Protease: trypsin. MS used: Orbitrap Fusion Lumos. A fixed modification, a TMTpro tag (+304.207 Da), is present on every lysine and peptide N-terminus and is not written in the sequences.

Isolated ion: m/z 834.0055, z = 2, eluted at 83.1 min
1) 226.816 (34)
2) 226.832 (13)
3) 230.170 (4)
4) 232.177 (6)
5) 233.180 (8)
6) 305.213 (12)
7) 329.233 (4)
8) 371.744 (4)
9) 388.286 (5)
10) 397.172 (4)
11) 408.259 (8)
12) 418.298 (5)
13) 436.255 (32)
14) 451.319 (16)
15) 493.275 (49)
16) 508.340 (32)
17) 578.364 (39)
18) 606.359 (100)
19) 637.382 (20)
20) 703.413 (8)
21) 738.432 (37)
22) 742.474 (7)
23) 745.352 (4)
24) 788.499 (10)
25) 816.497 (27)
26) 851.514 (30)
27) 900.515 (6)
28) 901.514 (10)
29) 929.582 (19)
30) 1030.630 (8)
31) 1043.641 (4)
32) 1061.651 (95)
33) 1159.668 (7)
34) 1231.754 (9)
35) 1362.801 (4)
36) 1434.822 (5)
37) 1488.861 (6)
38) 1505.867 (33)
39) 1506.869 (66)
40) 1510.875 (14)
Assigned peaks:
305.21	cleaved tag
408.26	a1
436.26	b1
451.32	y1
493.28	b2
508.34	y2
578.36	a3
606.36	b3
637.38	y3
703.41	b4
738.43	y4
788.50	a5
816.50	b5
851.51	y5
929.58	b6
1030.63	b7
1043.64	y7-H2O
1061.65	y7
1159.67	b8
1231.75	y9
Best match: MGLPILTEGK, probability 65%; alternatively MGLPLLTEGK, probability 35%
The I/L forms fit the peaks equally well.
Neutral mass: 1665.996 Da